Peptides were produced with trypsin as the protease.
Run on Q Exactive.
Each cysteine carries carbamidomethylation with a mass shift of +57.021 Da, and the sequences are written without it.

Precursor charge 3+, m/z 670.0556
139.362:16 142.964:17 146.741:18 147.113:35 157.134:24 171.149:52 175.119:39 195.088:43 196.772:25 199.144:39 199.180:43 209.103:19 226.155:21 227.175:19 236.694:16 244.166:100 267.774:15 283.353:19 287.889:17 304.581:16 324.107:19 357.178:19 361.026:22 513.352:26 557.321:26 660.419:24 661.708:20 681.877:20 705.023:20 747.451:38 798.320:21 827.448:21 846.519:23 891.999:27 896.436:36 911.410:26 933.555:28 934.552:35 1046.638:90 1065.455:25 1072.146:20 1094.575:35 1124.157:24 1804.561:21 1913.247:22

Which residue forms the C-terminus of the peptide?
R = arginine.

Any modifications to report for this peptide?
Nope.

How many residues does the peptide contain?
Its length is 17 residues.

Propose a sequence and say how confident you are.
IIKPCNHVLSVSFPIKR (near certain, 99%)

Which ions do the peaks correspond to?
y(1)+ +R 175.119; y(4)+ +PIK 513.352; y(5)+ +F 660.419; y(6)+ +S 747.451; y(7)+ +V 846.519; y(8)+ +S 933.555; y(9)+ +L 1046.638; y(14)++ 827.448; b(2)+ +II 227.175; a(2)+ 199.180

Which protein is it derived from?
glutamate dehydrogenase [NAD(P)(+)] (glud1b, A0A8C4IDJ8), residues 92 to 108.

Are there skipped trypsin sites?
Number missed: 1, directly after K16.

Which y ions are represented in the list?
y1, y4, y5, y6, y7, y8, y9 and y14.

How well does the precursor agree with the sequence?
The m/z calculates to 670.0557, so the error is -0.1 ppm.